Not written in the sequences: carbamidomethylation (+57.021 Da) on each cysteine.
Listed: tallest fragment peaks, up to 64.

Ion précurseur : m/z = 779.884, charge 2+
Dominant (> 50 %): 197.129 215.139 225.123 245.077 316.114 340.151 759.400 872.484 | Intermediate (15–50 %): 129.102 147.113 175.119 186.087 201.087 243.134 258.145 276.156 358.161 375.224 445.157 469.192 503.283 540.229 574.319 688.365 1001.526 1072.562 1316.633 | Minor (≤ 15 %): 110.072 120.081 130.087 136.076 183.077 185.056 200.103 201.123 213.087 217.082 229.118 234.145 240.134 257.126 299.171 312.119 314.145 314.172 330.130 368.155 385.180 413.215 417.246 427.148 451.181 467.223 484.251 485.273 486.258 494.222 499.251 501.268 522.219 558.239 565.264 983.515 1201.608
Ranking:
* ELDEAEIANAQVEK, firm, 99%
PTMs: none
Elemental formula: C65H107N17O27
Monoisotopic mass: 1557.7522 Da
Share of listed intensity explained: 84%
Assigned peaks: 129.102 [y1-H2O]; 130.087 [y1-NH3]; 147.113 [y1]; 183.077 [int EA-H2O]; 186.087 [int AN]; 200.103 [int AQ]; 201.087 [int EA]; 201.123 [int LD-CO]; 215.139 [a2]; 217.082 [int DE-CO]; 225.123 [b2-H2O]; 229.118 [int LD]; 243.134 [b2]; 245.077 [int DE]; 257.126 [int ANA]; 258.145 [y2-H2O]; 276.156 [y2]; 299.171 [int IAN]; 312.119 [int EAE-H2O]; 314.145 [int NAQ]; 314.172 [int AEI]; 316.114 [int DEA]; 330.130 [int EAE]; 340.151 [b3-H2O]; 358.161 [b3]; 375.224 [y3]; 385.180 [int ANAQ]; 413.215 [int NAQV]; 445.157 [int DEAE]; 469.192 [b4-H2O]; 485.273 [y4-H2O]; 486.258 [y4-NH3]; 501.268 [y9²⁺]; 503.283 [y4]; 540.229 [b5-H2O]; 558.239 [b5]; 574.319 [y5]; 688.365 [y6]; 759.400 [y7]; 872.484 [y8]; 983.515 [y9-H2O]; 1001.526 [y9]; 1072.562 [y10]; 1201.608 [y11]; 1316.633 [y12]

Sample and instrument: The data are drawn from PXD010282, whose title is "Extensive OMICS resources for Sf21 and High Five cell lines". The study's record names Spodoptera frugiperda and Trichoplusia ni. Experimental condition: strain: Sf21; material: cells; extract: tryptic peptides, high pH reversed-phase prefractionated; method: MaxQuant Andromeda peak list, HCD FTMS. Enzyme used for proteolysis: trypsin. Peaks come from MaxQuant's processed lists, in which most multiply charged fragments are given as 1+.